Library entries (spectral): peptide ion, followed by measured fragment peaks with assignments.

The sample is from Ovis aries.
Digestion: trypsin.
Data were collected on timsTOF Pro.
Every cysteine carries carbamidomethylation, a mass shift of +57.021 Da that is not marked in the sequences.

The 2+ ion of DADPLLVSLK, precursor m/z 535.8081
103.177	23	?
170.853	14	?
206.098	5	?
228.433	6	?
246.127	26	?
251.123	7	?
251.215	5	?
260.194	5	y2
261.162	2	?
262.149	19	?
279.113	5	?
280.165	9	?
302.092	5	?
309.163	5	?
313.187	6	?
324.226	19	int PLL
326.171	11	int DPL
327.817	5	?
330.189	17	?
331.200	8	?
333.191	10	?
346.177	8	?
347.074	11	?
347.229	72	y3
356.217	7	?
357.225	5	?
359.194	4	?
384.243	10	?
385.263	41	y7^2
387.211	10	?
393.245	9	?
394.236	3	?
395.314	10	?
397.243	8	?
398.269	6	?
401.781	16	?
406.250	6	?
410.237	10	?
411.274	9	?
423.301	13	?
424.310	5	?
425.261	5	?
427.267	6	?
439.259	5	?
442.767	35	?
442.775	26	y8^2
446.296	64	y4
446.325	31	?
447.278	11	?
458.272	6	?
464.257	8	?
466.330	3	?
476.269	8	?
483.787	12	?
492.322	9	?
506.339	7	?
510.338	18	?
512.236	2	b5
513.243	5	?
519.276	13	?
526.357	3	?
529.301	15	?
538.332	2	?
542.260	6	?
553.331	17	?
559.356	49	?
559.380	63	y5
560.394	14	?
560.476	8	?
565.269	5	?
593.320	5	?
595.506	5	?
601.340	5	?
607.347	11	?
619.338	5	?
624.419	3	?
625.351	13	?
627.359	6	?
657.346	6	?
671.386	16	?
672.466	39	y6
676.606	11	?
680.360	6	?
688.402	100	?
698.367	5	?
724.379	6	b7
752.514	7	?
769.517	64	y7
771.476	5	?
793.430	36	?
794.414	14	?
794.449	6	?
801.481	42	?
802.495	5	?
802.665	5	?
884.558	3	?
885.550	20	?
914.524	10	?
914.550	15	?
914.558	10	?
Confidence: 99%